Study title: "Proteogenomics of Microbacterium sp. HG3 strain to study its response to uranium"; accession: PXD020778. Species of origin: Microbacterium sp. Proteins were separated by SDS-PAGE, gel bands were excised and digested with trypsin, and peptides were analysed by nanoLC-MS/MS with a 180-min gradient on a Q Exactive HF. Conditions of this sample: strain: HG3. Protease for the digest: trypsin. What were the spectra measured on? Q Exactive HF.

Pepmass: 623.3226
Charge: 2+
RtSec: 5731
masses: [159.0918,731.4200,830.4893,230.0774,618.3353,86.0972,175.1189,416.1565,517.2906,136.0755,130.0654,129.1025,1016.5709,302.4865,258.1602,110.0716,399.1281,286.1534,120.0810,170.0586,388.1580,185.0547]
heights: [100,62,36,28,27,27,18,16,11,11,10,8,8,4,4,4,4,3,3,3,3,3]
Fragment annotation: 86.0972 -> imm(L/I), 159.0918 -> imm(W), 175.1189 -> y1, 230.0774 -> b2, 258.1602 -> int(WV-CO), 286.1534 -> int(WV), 388.1580 -> a3, 399.1281 -> b3-NH3, 416.1565 -> b3, 517.2906 -> y4, 618.3353 -> y5, 731.4200 -> y6, 830.4893 -> y7, 1016.5709 -> y8
Interpretation: DNWVLTGWVR (confidence 99%)
Precursor error: +0.4 ppm
Matched intensity: 88%
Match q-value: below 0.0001
Precursor neutral mass: 1244.631 Da
Order not shown by the fragments: D1-N2, G7-V9